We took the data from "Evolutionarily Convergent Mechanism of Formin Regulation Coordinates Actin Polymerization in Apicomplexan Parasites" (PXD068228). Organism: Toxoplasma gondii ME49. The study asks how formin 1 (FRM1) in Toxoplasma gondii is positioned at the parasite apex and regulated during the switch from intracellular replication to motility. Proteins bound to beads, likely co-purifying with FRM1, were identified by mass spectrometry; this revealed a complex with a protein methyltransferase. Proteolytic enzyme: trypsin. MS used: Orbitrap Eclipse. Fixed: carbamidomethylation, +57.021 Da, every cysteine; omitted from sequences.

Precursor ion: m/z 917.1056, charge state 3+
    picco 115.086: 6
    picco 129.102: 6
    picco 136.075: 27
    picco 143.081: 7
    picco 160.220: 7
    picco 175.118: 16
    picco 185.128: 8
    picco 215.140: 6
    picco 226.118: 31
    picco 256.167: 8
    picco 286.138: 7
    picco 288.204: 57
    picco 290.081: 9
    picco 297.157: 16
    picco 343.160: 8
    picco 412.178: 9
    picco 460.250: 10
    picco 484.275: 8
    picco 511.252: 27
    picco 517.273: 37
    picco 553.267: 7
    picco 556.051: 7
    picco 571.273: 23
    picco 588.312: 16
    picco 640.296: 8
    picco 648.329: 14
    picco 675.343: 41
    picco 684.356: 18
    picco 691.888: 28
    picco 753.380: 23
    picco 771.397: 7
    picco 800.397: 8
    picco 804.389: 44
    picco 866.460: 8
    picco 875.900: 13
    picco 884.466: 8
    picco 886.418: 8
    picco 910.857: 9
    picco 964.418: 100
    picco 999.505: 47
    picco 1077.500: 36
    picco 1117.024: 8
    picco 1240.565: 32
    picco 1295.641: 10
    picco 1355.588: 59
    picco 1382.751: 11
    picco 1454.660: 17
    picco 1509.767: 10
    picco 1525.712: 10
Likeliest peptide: IAAAEDLSLDPQAVDYLCESAGGDLR
Estimated probability: 99%
Next best: none
PTMs: only the fixed ones; Molecular formula: C116H185N31O44S; Monoisotopic mass: 2748.2912 Da; Precursor mass error: +1.4 ppm; Bonds covered: 20 of 25; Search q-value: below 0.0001; Protein's organism: Toxoplasma gondii; Measured neutral mass: 2748.295 Da
Marked peaks: 175.118 y1, 288.204 y2, 460.250 y4, 517.273 y5, 588.312 y6, 675.343 y7, 804.389 y8, 964.418 y9, 1077.500 y10, 1240.565 y11, 1355.588 y12, 1454.660 y13, 1525.712 y14, 875.900 y16²⁺, 185.128 b2, 256.167 b3, 571.273 b6, 684.356 b7, 771.397 b8, 884.466 b9, 999.505 b10, 1295.641 b13, 1509.767 b15, 553.267 b6-H2O, 753.380 b8-H2O, 866.460 b9-H2O, 115.086 internal AA-CO, 143.081 internal AA, 226.118 internal PQ, 286.138 internal AVD, 290.081 internal CE, 297.157 internal PQA, 343.160 internal AAAE, 511.252 internal PQAVD, 136.075 imm. Y